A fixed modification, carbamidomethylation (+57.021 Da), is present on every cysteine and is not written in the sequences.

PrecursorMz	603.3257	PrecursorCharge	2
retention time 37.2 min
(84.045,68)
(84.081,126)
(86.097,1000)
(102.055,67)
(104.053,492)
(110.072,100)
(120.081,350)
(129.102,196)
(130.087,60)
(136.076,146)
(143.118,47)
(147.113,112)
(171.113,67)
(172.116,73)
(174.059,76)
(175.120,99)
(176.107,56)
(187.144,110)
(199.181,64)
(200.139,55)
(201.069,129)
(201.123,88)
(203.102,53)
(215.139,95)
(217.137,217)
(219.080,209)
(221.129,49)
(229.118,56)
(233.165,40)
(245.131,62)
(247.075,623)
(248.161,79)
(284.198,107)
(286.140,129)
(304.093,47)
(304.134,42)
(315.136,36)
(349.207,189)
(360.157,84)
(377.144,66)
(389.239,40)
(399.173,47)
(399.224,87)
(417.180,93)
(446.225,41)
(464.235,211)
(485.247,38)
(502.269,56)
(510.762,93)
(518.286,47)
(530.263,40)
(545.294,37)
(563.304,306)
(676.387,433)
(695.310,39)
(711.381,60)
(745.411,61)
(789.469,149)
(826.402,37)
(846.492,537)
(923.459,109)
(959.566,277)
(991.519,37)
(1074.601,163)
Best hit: MDLGLIVDTTK
Confidence: secure, 99%
Precursor mass error: -0.4 ppm; Explained intensity: 67%; Cleavages seen: 10 of 10; Neutral mass: 1204.637 Da; Order taken from the database: none
Ions assigned: 86.097: imm. L/I; 247.075: b2; 846.492: y8; 104.053: imm. M; 676.387: y6; 563.304: y5; 464.235: y4; 219.080: a2; 129.102: y1-H2O; 349.207: y3; 1074.601: y10; 789.469: y7; 286.140: DLG internal; 84.081: imm. K-NH3; 147.113: y1; 284.198: LGL internal; 417.180: b4; 201.123: DL-CO internal; 399.224: DLGL internal; 360.157: b3; 248.161: y2; 171.113: LG internal; 130.087: y1-NH3; 229.118: DL internal; 502.269: a5; 203.102: TT internal; 143.118: LG-CO internal; 399.173: b4-H2O; 446.225: y4-H2O; 530.263: b5; 545.294: y5-H2O

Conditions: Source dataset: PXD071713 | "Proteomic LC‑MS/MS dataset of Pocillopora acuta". Biological source: Pocillopora acuta. The sample: material: whole larvae (pool of 10); time: planula larva. Digested with trypsin. Fragmentation was carried out by HCD, with Q Exactive HF as the instrument.